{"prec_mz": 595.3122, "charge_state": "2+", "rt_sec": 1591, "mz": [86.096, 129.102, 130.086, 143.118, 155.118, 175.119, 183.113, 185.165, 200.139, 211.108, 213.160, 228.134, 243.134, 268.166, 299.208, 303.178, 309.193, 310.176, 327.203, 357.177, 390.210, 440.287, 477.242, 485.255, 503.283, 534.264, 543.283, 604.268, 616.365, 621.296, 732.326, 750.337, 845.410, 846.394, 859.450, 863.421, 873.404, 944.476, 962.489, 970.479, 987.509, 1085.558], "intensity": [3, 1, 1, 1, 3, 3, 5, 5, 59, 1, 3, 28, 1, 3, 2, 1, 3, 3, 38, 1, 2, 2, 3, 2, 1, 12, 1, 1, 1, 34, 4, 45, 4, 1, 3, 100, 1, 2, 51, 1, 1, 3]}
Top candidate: NLVLESGSSQR (confidence 0.99)
Cleavages seen: 9 of 10
Taxon: Pisum sativum
Neutral mass: 1188.610 Da
Ion assignments: 86.10 (imm. L/I) | 175.12 (y1) | 185.17 (LV-CO internal) | 200.14 (a2) | 211.11 (b2-NH3) | 213.16 (LV internal) | 228.13 (b2) | 243.13 (LE internal) | 299.21 (a3) | 303.18 (y2) | 309.19 (b3-H2O) | 310.18 (b3-NH3) | 327.20 (b3) | 390.21 (y3) | 440.29 (b4) | 477.24 (y4) | 534.26 (y5) | 604.27 (y6-NH3) | 621.30 (y6) | 732.33 (y7-H2O) | 750.34 (y7) | 845.41 (y8-H2O) | 846.39 (y8-NH3) | 863.42 (y8) | 944.48 (y9-H2O) | 962.49 (y9)
Likely interfering peptide: TTQNEINELK (2+), giving 503.28 (y4) | 616.37 (y5) | 859.45 (y7) | 987.51 (y8)

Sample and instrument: This sample is of Lathyrus oleraceus origin. Recorded for this sample: material: chloroplast membrane fraction; extract: sucrose gradient membrane fraction, in-gel tryptic digest. Proteins were cut into peptides with trypsin. Note that the instrument was Orbitrap Eclipse.